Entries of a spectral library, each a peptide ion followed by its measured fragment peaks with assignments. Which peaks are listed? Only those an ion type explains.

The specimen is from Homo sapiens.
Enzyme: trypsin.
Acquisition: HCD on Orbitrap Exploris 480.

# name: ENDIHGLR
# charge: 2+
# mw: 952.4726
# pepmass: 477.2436
peak_mz  intensity  Annotation
158.092  0.07  y1-NH3
175.118  0.47  y1
195.088  0.04  HG internal
223.154  0.05  IH-CO internal
226.082  0.27  b2-H2O
230.077  0.05  ND internal
244.092  0.04  b2
251.151  0.04  IH internal
288.203  0.07  y2
308.171  0.03  IHG internal
328.197  0.03  y3-NH3
341.108  0.34  b3-H2O
345.223  0.73  y3
359.119  0.18  b3
465.254  0.08  y4-NH3
482.281  1.00  y4
591.248  0.04  b5-H2O
595.369  0.24  y5
693.361  0.06  y6-NH3
710.392  0.31  y6
824.438  0.05  y7
Chance of being right: 0.99